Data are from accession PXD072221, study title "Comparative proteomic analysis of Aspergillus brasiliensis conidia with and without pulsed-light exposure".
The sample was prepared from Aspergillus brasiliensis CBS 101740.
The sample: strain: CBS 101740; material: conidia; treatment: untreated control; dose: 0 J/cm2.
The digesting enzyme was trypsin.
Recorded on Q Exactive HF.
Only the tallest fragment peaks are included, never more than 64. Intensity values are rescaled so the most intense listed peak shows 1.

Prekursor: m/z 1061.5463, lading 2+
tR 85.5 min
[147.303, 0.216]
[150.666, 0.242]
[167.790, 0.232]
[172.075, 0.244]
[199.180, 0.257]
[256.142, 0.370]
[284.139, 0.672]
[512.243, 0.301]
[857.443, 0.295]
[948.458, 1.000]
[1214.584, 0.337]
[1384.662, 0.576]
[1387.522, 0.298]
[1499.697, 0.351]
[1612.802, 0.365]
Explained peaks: 1214.58 -> y_9, 1384.66 -> y_11, 1499.70 -> y_12, 1612.80 -> y_13, 948.46 -> y_15^2+, 199.18 -> a_2, 256.14 -> PW-CO internal, 284.14 -> PW internal
Match: LLPWLDGLLDEDERYFK (prob. 90%)
Elemental formula: C100H148N22O29
Monoisotopic mass: 2121.0783 Da
Mass error: -0.1 ppm
Cleavages seen: 5 of 16
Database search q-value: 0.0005
Protein match: Fructose-bisphosphate aldolase (ASPBRDRAFT_115671, A0A1L9UX01)
Residues: 116-132
Protein's organism: Aspergillus brasiliensis
Stretches of unproven order: P3-W4, G7-L8, L9-K17